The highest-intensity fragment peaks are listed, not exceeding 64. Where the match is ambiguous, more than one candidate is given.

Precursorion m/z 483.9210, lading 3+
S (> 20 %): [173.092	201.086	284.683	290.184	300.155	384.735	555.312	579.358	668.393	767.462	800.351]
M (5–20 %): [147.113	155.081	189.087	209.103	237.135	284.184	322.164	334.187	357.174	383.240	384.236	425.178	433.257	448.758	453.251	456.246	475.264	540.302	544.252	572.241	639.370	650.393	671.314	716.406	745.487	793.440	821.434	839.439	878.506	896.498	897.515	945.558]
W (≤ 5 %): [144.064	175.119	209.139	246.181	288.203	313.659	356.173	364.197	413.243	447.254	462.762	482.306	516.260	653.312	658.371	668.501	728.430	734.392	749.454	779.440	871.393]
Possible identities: {"DTAHFVEAPVHVK": "very high"}
PTMs: none
Bond coverage: 9 of 12
Species: Bdellovibrio bacteriovorus
Ions assigned:
147.11  y1
189.09  a2
246.18  y2
290.18  y5++
300.16  int. VEA
334.19  int. PVH
356.17  int. AHF
383.24  y3
425.18  b4
433.26  int. PVHV
482.31  y4
544.25  a5
572.24  b5
579.36  y5
650.39  y6
671.31  b6
779.44  y7
800.35  b7
871.39  b8
878.51  y8

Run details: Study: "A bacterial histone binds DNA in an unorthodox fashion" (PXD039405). Sample conditions: organism: Bdellovibrio bacteriovorus; material: cells; extract: whole cell extract; method: Q Exactive, HCD, 120 min gradient. For digestion, trypsin was used. Fragmentation was done with HCD.